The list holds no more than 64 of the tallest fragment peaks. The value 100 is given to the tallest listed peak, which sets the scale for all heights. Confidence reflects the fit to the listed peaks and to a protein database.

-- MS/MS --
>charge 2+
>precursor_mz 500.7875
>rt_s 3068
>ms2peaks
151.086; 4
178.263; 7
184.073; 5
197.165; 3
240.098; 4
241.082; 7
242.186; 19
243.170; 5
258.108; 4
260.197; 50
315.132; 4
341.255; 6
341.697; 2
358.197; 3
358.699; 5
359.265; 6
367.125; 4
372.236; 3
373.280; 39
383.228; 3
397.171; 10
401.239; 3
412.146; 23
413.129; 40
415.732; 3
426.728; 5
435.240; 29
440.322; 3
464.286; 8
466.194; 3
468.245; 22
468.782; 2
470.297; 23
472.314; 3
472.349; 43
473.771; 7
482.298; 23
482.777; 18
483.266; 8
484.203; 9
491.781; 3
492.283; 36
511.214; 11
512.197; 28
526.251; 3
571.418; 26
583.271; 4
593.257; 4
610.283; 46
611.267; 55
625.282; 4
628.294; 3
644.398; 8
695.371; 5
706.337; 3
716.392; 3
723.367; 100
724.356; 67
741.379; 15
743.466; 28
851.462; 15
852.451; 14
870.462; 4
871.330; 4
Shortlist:
1) QEGDVVLKI (confidence 99%)
Mods: none; Elemental formula: C44H77N11O15; Monoisotopic mass: 999.5601 Da; Precursor error: +0.4 ppm; Backbone bonds with an ion: 7 of 8; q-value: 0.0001
Peaks accounted for: 240.098 is b2-H2O, 241.082 is b2-NH3, 242.186 is y2-H2O, 243.170 is y2-NH3, 258.108 is b2, 260.197 is y2, 315.132 is b3, 341.255 is int VLK, 372.236 is y7 2+, 373.280 is y3, 412.146 is b4-H2O, 413.129 is b4-NH3, 426.728 is b8-NH3 2+, 435.240 is b8 2+, 440.322 is int VVLK, 472.349 is y4, 491.781 is p-H2O 2+, 511.214 is b5-H2O, 512.197 is b5-NH3, 571.418 is y5, 610.283 is b6-H2O, 611.267 is b6-NH3, 628.294 is b6, 723.367 is b7-H2O, 724.356 is b7-NH3, 741.379 is b7, 743.466 is y7, 851.462 is b8-H2O, 852.451 is b8-NH3

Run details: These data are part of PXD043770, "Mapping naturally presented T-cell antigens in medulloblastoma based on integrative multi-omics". The sample originates from Homo sapiens. The workflow contained no protease digestion step. Acquisition: CID on Orbitrap Fusion Lumos.